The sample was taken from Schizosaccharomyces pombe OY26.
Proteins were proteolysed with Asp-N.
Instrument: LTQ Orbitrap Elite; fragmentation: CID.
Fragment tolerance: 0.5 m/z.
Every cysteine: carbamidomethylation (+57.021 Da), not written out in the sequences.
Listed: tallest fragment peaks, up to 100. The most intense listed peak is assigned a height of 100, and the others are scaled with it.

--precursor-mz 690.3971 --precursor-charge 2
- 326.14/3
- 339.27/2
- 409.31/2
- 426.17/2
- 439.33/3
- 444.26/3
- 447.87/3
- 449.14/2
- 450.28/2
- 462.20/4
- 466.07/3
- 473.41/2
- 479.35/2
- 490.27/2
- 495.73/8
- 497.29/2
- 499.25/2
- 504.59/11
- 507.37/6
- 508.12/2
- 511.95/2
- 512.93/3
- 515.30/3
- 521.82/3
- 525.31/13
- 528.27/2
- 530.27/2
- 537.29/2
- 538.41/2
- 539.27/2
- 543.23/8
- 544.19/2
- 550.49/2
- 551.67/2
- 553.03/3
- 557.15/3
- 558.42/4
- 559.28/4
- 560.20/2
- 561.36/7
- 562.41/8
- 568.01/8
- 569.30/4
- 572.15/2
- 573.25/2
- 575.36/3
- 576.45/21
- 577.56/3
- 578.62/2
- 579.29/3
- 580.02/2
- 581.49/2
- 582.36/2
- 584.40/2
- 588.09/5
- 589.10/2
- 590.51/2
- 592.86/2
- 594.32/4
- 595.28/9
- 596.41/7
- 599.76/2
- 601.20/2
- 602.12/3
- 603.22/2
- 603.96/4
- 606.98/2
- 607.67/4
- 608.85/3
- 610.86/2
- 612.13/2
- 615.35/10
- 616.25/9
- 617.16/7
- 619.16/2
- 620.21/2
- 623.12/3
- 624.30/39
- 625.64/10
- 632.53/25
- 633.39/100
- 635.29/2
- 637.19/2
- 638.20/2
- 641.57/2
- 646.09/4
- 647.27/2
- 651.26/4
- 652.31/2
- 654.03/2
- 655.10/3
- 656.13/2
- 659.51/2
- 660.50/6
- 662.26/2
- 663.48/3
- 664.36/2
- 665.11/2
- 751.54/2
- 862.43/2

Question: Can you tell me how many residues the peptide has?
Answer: Number of residues: 11.

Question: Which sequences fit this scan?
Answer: DQEKKRRLHGI (confidence 99%)

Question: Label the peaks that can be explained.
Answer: 326.14 = y3, 439.33 = y4, 504.59 = y8^2, 595.28 = y5, 751.54 = y6

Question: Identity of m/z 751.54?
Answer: The ion y6 accounts for m/z 751.54: the last 6 residues (RRLHGI), charge 1+.

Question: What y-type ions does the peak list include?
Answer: y3, y4, y5, y6 and y8.

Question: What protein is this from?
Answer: T-complex protein 1 subunit epsilon (cct5, Q9UTM4), residues 23 to 33.